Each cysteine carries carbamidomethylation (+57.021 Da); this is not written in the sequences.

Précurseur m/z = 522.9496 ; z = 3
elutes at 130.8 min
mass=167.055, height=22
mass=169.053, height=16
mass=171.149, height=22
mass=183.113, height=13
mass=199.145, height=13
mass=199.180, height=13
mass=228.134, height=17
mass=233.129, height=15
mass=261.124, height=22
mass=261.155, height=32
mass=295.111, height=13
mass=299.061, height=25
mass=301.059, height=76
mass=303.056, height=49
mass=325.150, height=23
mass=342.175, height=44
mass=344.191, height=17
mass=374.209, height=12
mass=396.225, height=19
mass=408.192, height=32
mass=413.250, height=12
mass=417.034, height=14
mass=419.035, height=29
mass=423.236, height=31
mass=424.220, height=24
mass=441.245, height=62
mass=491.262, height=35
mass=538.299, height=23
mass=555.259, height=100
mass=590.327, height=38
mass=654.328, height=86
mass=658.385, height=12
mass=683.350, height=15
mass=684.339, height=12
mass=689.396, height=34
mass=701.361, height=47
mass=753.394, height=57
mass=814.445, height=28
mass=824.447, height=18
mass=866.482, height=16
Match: QVNVPYIVVFM[+15.9949]NK 0.99
Modified residues: oxidation on M11 | Chemical formula: C73H115N17O19S | Calculated monoisotopic mass: 1565.8276 Da | Explained intensity: 74% | Bond coverage: 10 of 12 | Protein: Elongation factor Tu (tufA, O66429) | Organism: Aquifex aeolicus | Measured neutral mass: 1565.827 Da
Assigned peaks:
* 171.15 = internal VV-CO
* 199.15 = internal VV
* 228.13 = b2
* 233.13 = internal PY-CO
* 261.12 = internal PY
* 261.16 = y2
* 295.11 = internal FM[+15.9949]
* 325.15 = b3-NH3
* 342.18 = b3
* 344.19 = y3-CH4SO
* 374.21 = internal PYI
* 408.19 = y3
* 413.25 = a4
* 423.24 = b4-H2O
* 424.22 = b4-NH3
* 441.25 = b4
* 491.26 = y4-CH4SO
* 538.30 = b5
* 555.26 = y4
* 590.33 = y5-CH4SO
* 654.33 = y5
* 683.35 = b6-H2O
* 684.34 = b6-NH3
* 689.40 = y6-CH4SO
* 701.36 = b6
* 753.39 = y6
* 814.45 = b7
* 866.48 = y7

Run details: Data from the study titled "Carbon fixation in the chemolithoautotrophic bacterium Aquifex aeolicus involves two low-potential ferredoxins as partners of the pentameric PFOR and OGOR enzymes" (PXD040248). This sample is of Aquifex aeolicus origin. Recorded for this sample: strain: VF5; material: cells; medium: SME mineral medium with H2/CO2 and thiosulfate; time: late exponential phase; extract: soluble fraction. The protein sample was treated with trypsin for digestion. Spectra from Q Exactive, fragmentation method HCD.